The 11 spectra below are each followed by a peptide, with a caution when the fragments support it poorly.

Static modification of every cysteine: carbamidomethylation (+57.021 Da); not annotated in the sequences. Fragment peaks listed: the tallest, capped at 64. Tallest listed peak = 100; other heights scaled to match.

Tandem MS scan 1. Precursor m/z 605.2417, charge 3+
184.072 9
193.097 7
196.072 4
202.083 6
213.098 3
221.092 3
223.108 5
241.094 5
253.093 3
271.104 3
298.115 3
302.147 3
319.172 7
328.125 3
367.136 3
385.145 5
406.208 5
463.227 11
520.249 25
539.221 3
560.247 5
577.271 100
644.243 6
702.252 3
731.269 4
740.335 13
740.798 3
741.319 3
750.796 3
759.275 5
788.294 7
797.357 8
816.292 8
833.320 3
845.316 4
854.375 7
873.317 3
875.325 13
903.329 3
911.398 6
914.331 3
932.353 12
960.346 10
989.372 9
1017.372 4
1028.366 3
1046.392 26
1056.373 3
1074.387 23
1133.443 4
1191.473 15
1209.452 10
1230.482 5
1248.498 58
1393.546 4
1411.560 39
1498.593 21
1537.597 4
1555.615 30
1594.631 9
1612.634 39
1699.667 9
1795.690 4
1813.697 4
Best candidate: unassigned

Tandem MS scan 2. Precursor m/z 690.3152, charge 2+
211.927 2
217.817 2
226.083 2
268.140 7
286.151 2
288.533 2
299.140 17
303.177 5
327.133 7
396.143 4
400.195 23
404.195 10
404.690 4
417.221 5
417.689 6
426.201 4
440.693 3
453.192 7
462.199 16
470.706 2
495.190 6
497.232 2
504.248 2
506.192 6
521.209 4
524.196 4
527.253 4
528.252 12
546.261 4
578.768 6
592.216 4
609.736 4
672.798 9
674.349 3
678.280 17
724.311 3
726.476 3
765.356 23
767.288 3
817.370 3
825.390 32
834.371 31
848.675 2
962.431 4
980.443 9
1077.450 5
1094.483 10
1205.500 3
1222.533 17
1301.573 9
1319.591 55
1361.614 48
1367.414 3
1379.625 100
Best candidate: YYLDLKENQR with a calcium ion in place of two protons (+37.947 Da); the site is not settled
Chance of being right: 0.90
Ions assigned: y2 (303.177); y3 (417.221); y4 (546.261); y5 (674.349); y7^2+ (470.706); y8^2+ (527.253); b2 (327.133); b6 (834.371); b6^2+ (417.689); b8 (1077.450); b9 (1205.500); y2-NH3 (286.151); y3-NH3 (400.195); y4-H2O (528.252); y7-NH3^2+ (462.199); a2 (299.140); prec (1379.625)

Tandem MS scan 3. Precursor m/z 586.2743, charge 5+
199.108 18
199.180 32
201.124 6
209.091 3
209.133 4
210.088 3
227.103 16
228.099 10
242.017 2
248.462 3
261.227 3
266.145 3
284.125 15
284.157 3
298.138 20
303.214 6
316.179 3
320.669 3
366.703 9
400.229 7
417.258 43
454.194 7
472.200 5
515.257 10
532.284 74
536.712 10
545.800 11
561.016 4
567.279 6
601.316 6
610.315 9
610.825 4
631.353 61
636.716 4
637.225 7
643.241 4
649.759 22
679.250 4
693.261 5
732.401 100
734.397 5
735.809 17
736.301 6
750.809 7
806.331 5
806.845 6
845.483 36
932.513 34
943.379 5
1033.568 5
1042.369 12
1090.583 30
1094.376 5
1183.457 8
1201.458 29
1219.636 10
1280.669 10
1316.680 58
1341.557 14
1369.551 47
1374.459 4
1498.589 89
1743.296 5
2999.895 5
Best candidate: LIDDYGVEEEPAELPEGTSLTVDNKR plus a calcium ion in place of two protons (+37.947 Da), site not determined
Chance of being right: 0.90
Ions assigned: y2 (303.214); y3 (417.258); y3^2+ (209.133); y4 (532.284); y5 (631.353); y5^2+ (316.179); y6 (732.401); y6^2+ (366.703); y7 (845.483); y8 (932.513); y9 (1033.568); y10 (1090.583); y10^2+ (545.800); y11 (1219.636); y11^2+ (610.315); y12 (1316.680); b8 (943.379); b10 (1201.458); b12 (1369.551); b13 (1498.589); y3-NH3 (400.229); y4-NH3 (515.257); y11-H2O^2+ (601.316); b10-H2O (1183.457); a2 (199.180); a12 (1341.557); int. EP-CO (199.108); int. SL (201.124); int. EP-H2O (209.091); int. EP (227.103); int. PEG (284.125); int. EPA (298.138)

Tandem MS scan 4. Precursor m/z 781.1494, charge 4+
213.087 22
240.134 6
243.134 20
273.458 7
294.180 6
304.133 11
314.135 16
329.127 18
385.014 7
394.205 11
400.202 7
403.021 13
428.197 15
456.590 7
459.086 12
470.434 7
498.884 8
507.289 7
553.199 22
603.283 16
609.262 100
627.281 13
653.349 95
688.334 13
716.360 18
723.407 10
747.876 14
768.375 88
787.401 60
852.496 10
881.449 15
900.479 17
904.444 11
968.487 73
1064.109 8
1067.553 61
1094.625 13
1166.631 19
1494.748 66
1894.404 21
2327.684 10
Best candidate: M[+15.9949]GVEAVIALLEATPDTPACVVSLN[+0.9840]GNHAVR
Chance of being right: 0.90
Ions assigned: y6 (653.349); y7 (768.375); y8 (881.449); y9 (968.487); y10 (1067.553); y11 (1166.631); y14 (1494.748); y14^2+ (747.876); y17^2+ (904.444); b3 (304.133); b6 (603.283); b7 (716.360); b8 (787.401); b9 (900.479); b3-CH4SO (240.134); b8-CH4SO (723.407); int. PD (213.087); int. LE (243.134); int. TPD (314.135); int. PAC (329.127); int. PACV (428.197)

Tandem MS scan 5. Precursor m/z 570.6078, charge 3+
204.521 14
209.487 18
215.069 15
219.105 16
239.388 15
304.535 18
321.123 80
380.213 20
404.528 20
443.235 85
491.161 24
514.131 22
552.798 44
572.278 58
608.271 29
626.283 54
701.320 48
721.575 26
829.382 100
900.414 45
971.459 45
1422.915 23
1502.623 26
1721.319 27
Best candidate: PSSPEQLAAGAEEGGGPR
Chance of being right: 0.90
Ions assigned: y5 (443.235); y6 (572.278); y7 (701.320); y9 (829.382); y10 (900.414); y11 (971.459); b6 (626.283); b6-H2O (608.271)

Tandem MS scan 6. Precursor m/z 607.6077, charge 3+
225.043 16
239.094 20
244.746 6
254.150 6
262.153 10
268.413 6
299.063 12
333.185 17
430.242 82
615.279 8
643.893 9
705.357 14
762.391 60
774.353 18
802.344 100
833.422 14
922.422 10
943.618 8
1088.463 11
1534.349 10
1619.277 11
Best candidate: SGSERGGGGGPCGFQPASR
Chance of being right: 0.90
Ions assigned: y2 (262.153); y3 (333.185); y4 (430.242); y7 (762.391); y8 (922.422); b10 (802.344); y13-H2O^2+ (615.279); a10 (774.353)

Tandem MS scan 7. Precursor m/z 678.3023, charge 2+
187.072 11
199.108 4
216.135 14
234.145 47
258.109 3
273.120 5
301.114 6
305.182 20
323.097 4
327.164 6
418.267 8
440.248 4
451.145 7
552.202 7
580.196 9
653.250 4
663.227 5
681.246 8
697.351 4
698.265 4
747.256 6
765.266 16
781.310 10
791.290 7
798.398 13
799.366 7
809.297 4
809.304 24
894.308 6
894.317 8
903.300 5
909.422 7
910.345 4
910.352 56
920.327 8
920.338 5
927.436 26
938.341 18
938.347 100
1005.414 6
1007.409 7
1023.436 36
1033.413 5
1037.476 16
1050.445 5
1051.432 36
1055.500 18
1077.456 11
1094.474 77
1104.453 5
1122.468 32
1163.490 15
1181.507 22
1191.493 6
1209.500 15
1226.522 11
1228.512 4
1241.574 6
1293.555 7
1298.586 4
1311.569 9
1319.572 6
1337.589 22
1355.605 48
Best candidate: GGGEQETQELASK, carrying a sodium ion in place of a proton (+21.982 Da) at an undetermined site
Chance of being right: 0.90
Ions assigned: y2 (234.145); y3 (305.182); y4 (418.267); y6 (697.351); y7 (798.398); y8 (927.436); y9 (1055.500); y11 (1241.574); y12 (1298.586); b4 (301.114); b9 (938.347); b10 (1051.432); b11 (1122.468); b12 (1209.500); y2-H2O (216.135); y8-H2O (909.422); b9-H2O (920.338); b10-H2O (1033.413); b11-H2O (1104.453); b12-H2O (1191.493); a4 (273.120); a9 (910.352); a10 (1023.436); a11 (1094.474); a12 (1181.507); prec (1355.605); int. GE (187.072); int. EQ (258.109)

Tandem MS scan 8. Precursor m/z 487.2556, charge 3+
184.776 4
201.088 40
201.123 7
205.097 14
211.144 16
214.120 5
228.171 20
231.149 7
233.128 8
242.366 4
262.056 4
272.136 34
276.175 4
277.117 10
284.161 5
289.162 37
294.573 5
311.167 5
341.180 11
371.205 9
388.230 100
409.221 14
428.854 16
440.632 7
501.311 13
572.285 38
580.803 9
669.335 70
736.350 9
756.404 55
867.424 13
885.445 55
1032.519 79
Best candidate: AEVKFEGD[-18.0106]TLVNR
Chance of being right: 0.55
Runners-up: AEVKFEGDT[-18.0106]LVNR, 0.30
These differ only in where the modification sits.
Ions assigned under the best match: y2 (289.162); y3 (388.230); y4 (501.311); y7 (756.404); y8 (885.445); y9 (1032.519); y10^2+ (580.803); b2 (201.088); y2-NH3 (272.136); y3-NH3 (371.205); y8-H2O (867.424); y10-NH3^2+ (572.285); int. VN (214.120); int. VK (228.171); int. FE (277.117)

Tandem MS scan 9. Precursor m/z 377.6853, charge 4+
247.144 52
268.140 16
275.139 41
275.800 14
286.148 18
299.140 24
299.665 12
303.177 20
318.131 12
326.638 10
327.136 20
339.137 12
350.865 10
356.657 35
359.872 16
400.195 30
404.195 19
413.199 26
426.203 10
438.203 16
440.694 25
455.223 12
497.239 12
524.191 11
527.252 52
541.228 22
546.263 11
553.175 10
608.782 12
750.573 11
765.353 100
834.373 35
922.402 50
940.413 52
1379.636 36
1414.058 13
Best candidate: KYYLDLKENQR plus a calcium ion in place of two protons (+37.947 Da), site not determined
Chance of being right: 0.90
Ions assigned: y2 (303.177); y5^2+ (356.657); y6^2+ (413.199); y6^3+ (275.800); y7 (940.413); y8^2+ (527.252); y9^2+ (608.782); y10 (1379.636); b3 (455.223); b8^2+ (546.263); y2-NH3 (286.148); y3-NH3 (400.195); y6-H2O^2+ (404.195); y7-H2O (922.402); b2-NH3 (275.139); b3-NH3 (438.203)

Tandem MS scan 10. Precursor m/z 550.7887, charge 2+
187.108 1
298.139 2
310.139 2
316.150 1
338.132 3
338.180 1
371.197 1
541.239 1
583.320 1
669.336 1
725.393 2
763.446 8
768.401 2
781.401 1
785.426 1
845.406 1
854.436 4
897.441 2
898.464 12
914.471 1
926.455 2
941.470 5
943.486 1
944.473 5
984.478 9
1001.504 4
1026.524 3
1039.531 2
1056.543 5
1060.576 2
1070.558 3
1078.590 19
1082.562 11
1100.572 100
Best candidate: VSEVKPTYR and a sodium ion in place of a proton (+21.982 Da), position not fixed by the fragments
Chance of being right: 0.40
Runners-up: another sequence or form, 0.60
Ions assigned: y2 (338.180); y6 (763.446); y7 (914.471); y8 (1001.504); b2 (187.108); b3 (338.132); b8 (926.455); y7-NH3 (897.441); y8-NH3 (984.478); a3 (310.139); a8 (898.464); prec (1100.572)

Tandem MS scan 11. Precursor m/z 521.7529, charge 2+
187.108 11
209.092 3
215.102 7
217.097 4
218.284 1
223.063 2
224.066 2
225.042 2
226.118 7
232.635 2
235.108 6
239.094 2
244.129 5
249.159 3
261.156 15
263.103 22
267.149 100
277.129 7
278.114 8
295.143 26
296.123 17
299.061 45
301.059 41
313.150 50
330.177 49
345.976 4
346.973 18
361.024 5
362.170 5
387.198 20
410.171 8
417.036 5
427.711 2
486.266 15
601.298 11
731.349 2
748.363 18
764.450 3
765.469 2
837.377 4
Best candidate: FFFDVGS[-18.0106]NK
Chance of being right: 0.85
Runners-up: another sequence or form, 0.15
Ions assigned: y2 (261.156); y3 (330.177); y4 (387.198); y5 (486.266); y6 (601.298); y7 (748.363); b2 (295.143); y2-NH3 (244.129); y3-NH3 (313.150); b2-H2O (277.129); a2 (267.149); int. DV-CO (187.108); int. DV (215.102); int. VGS[-18.0106] (226.118); int. FD-CO (235.108); int. FD (263.103); int. FDV (362.170); int. FFD (410.171)

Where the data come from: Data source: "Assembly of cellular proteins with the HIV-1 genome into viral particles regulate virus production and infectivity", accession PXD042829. The sample material stems from Homo sapiens. Protease used: trypsin. Measured on Q Exactive. Processing: isotope clusters collapsed and converted to charge 1; other peaks left as measured.